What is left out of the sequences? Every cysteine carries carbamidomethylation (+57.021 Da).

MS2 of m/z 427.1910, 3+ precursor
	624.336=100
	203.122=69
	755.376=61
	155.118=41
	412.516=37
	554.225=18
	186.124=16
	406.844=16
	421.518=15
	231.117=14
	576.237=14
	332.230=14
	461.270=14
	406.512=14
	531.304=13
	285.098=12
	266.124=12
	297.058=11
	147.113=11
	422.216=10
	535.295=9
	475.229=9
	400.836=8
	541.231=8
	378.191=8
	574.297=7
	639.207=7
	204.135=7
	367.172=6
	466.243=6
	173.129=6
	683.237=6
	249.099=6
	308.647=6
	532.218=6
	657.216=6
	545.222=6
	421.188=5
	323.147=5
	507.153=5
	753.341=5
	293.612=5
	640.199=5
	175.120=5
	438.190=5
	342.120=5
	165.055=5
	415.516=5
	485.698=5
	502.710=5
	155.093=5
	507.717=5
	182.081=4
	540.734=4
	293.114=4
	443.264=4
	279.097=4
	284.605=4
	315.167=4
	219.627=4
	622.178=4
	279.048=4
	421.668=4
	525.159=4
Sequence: HQTVLDNTEGK with a calcium ion in place of two protons (+37.947 Da); the site is not settled, 0.40
Neutral mass: 1278.551 Da
Peak labels: {"186.124": "y2-18", "421.518": "prec-17^3", "266.124": "b2", "147.113": "y1", "204.135": "y2", "367.172": "b3", "466.243": "b4", "683.237": "y6-18", "249.099": "b2-17", "421.188": "prec-18^3", "342.120": "y6-18^2", "507.717": "y9^2", "315.167": "y3-18"}

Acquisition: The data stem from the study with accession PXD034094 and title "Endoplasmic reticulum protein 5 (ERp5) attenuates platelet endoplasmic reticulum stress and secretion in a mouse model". The sample derives from Mus musculus. The study asks how loss of the intracellular protein disulphide isomerase ERp5 (Pdia6) affects platelet ER stress and secretion, using mice with a platelet-specific ERp5 knockout (Pf4Cre+/ERp5fl/fl) and wild-type controls. Platelet lysates and thrombin-activated releasates were profiled by label-free proteomics. Experimental condition: genotype: wild type; material: platelet releasate; treatment: thrombin 0.5 U/ml; time: 5 min; sex: male. The proteins were cleaved with trypsin. The instrument in this experiment was Q Exactive HF; ions were fragmented by HCD.